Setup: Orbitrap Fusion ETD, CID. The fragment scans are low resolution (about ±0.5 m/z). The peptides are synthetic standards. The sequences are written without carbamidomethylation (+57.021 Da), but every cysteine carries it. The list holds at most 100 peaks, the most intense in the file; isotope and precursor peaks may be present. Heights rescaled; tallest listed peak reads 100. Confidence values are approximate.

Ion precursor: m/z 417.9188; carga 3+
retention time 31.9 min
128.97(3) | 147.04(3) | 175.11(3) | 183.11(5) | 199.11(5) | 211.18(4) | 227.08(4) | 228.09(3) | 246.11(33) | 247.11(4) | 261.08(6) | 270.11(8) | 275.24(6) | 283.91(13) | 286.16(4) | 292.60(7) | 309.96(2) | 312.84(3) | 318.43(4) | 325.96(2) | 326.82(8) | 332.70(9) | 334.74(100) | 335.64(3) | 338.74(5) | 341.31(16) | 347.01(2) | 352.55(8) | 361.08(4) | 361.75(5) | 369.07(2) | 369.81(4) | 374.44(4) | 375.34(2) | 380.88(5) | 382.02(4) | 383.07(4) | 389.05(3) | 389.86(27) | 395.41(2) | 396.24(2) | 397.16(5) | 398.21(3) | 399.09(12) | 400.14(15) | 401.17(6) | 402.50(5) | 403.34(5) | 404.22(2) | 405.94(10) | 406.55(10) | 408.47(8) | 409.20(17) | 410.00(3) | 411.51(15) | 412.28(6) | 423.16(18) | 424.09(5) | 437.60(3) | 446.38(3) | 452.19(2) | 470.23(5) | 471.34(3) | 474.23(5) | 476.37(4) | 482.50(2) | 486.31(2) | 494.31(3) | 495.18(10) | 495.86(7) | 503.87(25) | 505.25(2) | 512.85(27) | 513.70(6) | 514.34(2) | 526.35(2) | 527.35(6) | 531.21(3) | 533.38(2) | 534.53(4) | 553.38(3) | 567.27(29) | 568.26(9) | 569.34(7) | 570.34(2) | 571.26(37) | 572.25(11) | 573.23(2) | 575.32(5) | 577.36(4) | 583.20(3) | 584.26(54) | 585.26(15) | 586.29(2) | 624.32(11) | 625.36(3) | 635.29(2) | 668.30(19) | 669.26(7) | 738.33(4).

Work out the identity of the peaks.
y1 147.04 | y2 246.11 | b2 270.11 | y6^2 334.74 | b6^2 341.31 | y3 361.08 | b7^2 389.86 | b4 470.23 | y4 474.23 | b9-NH3^2 or b9-H2O^2 495.18 | b9^2 503.87 | b5-NH3 567.27 | b5-NH3 M+1 568.26 | y5 571.26 | y5 M+1 572.25 | b5 584.26 | b5 M+1 585.26 | y6 668.30 | y6 M+1 669.26

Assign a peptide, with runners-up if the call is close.
1. LRLSNPPIDVK	99%

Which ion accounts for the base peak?
m/z 334.74, ion y6^2, the last 6 residues (PPIDVK), charge 2+.

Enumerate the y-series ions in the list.
y1, y2, y3, y4, y5 and y6.

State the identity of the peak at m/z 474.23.
m/z 474.23 is due to y4, that is, the last 4 residues (IDVK), charge 1+.